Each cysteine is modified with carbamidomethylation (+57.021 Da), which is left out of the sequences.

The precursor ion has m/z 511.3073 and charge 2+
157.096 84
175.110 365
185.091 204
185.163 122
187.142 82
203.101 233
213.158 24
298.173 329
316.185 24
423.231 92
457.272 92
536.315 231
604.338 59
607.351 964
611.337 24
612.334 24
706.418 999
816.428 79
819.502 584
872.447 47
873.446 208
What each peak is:
y3 +TFR 423.231
y4 +L 536.315
y5 +A 607.351
y6 +V 706.418
y7 +I 819.502
b2 +TT 203.101
b3 +I 316.185
b2-H2O 185.091
b3-H2O 298.173
int. IV-CO 185.163
int. IV 213.158
Best hit: TTIVALTFR
Chance of being right: 99%
Precursor error: +3.2 ppm
Explained intensity: 78%
Bonds covered: 5 of 8
Residues whose order the peaks leave open: T7-R9

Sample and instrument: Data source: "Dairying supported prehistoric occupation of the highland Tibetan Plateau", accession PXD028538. Conditions of this sample: extract: SP3 protein extraction, tryptic peptides. The peptides come from proteins digested with trypsin. The mass spectrometer used for acquisition was Q Exactive.